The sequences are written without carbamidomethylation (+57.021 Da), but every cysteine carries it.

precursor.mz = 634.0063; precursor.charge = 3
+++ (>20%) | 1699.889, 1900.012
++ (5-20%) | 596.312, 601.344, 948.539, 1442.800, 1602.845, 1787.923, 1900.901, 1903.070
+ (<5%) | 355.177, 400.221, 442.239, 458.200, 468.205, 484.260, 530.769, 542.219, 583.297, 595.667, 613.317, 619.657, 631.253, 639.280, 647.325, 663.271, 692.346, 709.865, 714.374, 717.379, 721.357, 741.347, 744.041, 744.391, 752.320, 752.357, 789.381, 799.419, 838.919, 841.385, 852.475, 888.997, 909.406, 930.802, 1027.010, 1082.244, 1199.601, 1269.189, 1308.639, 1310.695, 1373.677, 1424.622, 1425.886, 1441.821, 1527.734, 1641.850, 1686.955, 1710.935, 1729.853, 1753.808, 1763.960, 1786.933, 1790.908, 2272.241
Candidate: LSPCLHMLPHLHFGLK
Reliability: outside chance, 35%
Could also be: other [favoured, 65%]
Neutral mass: 1898.997 Da
Peak identities: 1699.889: y14, 1900.012: p, 601.344: y5, 948.539: y8, 1442.800: y12, 596.312: y15+++, 1602.845: y13, 1786.933: y15, 458.200: b4, 709.865: b12-H2O++, 752.357: int. PCLHML, 542.219: int. CLHM

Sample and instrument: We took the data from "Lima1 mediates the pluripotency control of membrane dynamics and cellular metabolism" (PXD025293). Sample: Mus musculus. Conditions of this sample: treatment: proximity-dependent biotinylation of Lima1 interactors; extract: anti-biotin antibody enrichment of biotinylated peptides. The proteins were cleaved with trypsin. Mass spectrometer used: timsTOF Pro. Peaks come from MaxQuant's processed lists, in which most multiply charged fragments are given as 1+.